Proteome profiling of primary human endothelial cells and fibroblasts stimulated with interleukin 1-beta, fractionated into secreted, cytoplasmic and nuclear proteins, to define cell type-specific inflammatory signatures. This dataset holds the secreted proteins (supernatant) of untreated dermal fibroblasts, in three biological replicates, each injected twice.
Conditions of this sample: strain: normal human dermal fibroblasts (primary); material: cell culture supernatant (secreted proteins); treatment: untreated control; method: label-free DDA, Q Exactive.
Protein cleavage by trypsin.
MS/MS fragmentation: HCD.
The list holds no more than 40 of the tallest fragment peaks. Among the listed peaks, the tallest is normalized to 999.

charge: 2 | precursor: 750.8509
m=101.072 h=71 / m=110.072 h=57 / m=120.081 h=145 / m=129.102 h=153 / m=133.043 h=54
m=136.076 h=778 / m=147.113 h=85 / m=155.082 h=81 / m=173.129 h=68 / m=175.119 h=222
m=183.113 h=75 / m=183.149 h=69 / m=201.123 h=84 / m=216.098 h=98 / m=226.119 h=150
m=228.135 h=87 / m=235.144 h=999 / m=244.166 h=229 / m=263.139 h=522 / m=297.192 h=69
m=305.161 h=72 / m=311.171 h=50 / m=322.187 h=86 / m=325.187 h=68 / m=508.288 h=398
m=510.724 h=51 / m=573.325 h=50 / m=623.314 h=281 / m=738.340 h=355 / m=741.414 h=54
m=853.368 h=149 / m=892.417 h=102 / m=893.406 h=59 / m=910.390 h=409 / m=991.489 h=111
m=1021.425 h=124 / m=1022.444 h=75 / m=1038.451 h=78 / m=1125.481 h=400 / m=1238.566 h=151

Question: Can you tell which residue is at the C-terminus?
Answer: Residue: arginine (R).

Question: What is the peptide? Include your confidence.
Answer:
1. YVISQGN(+0.98)DDSVFR (99%)

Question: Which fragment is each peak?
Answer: 175.119 [y1+]; 322.187 [y2+]; 508.288 [y4+]; 623.314 [y5+]; 738.340 [y6+]; 853.368 [y7+]; 910.390 [y8+]; 1038.451 [y9+]; 1125.481 [y10+]; 1238.566 [y11+]; 263.139 [b2+]; 305.161 [y2-NH3+]; 1021.425 [y9-NH3+]; 510.724 [y9-H2O++]; 235.144 [a2+]; 173.129 [int. IS-CO]; 183.113 [int. IS-H2O]; 201.123 [int. IS]; 216.098 [int. SQ]; 101.072 [immonium Q]; 120.081 [immonium F]; 136.076 [immonium Y]

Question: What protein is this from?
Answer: Fibrillin-2 (FBN2, P35556), residues 2834 to 2846.

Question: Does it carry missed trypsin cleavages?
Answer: Zero.

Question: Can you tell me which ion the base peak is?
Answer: The ion at m/z 235.144 is a2+, corresponding to the first 2 residues (YV), charge 1+, minus CO.